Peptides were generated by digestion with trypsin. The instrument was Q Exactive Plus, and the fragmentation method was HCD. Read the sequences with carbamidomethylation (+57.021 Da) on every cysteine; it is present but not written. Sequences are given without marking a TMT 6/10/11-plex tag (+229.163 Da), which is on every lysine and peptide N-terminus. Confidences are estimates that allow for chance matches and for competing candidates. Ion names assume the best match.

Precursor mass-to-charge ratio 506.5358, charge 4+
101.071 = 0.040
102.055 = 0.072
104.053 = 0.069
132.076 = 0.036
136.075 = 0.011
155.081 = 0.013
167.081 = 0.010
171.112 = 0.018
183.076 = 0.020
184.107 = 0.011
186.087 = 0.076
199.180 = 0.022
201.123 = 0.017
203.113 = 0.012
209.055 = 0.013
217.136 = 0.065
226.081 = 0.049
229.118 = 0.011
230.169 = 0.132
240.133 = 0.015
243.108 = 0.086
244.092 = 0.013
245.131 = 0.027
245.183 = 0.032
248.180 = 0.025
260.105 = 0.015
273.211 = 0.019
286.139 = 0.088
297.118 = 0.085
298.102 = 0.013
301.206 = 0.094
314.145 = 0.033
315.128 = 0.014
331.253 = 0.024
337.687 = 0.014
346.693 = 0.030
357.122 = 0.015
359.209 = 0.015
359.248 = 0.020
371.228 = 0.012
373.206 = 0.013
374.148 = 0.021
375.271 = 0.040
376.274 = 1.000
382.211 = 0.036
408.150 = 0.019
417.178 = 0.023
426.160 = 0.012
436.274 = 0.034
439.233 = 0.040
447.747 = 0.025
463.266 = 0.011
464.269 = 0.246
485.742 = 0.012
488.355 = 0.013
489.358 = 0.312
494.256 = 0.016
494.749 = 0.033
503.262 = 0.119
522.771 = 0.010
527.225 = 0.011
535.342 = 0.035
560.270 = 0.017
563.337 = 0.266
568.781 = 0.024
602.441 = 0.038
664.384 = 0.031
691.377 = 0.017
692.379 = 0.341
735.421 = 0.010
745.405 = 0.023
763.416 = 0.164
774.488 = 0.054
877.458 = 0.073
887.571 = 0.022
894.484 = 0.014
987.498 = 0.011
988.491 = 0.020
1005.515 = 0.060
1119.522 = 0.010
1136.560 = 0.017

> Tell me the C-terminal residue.
K, that is, lysine.

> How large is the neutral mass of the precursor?
A neutral mass of 2022.114 Da follows from (m/z − 1.00728) × 4.

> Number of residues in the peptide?
The peptide has 14 residues.

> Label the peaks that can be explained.
376.274: y1 +K; 489.358: y2 +I; 245.183: y2(2+); 602.441: y3 +L; 774.488: y5 +GD; 887.571: y6 +L; 301.206: b1 +A; 464.269: b2 +Y; 563.337: b3 +V; 692.379: b4 +E; 763.416: b5 +A; 877.458: b6 +N; 1005.515: b7 +Q; 1136.560: b8 +M; 359.248: y1-NH3; 745.405: b5-H2O; 987.498: b7-H2O; 988.491: b7-NH3; 1119.522: b8-NH3; 273.211: a1; 436.274: a2; 535.342: a3; 664.384: a4; 735.421: a5; 171.112: LG internal; 186.087: AN internal; 201.123: VE-CO internal; 217.136: ML-CO internal; 229.118: VE internal; 243.108: NQ internal; 245.131: ML internal; 260.105: QM internal; 286.139: LGD internal; 297.118: EAN-H2O internal; 314.145: ANQ internal; 315.128: EAN internal; 374.148: NQM internal; 417.178: MLGD internal; 101.071: Imm-Q; 102.055: Imm-E; 104.053: Imm-M; 136.075: Imm-Y; 230.169: cleaved tag

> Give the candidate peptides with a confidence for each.
- AYVEANQMLGDLIK [99%]

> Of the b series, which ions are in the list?
b1, b2, b3, b4, b5, b6, b7 and b8.

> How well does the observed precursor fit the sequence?
Computed m/z 506.5379, giving -4.2 ppm error.

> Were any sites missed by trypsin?
No missed sites.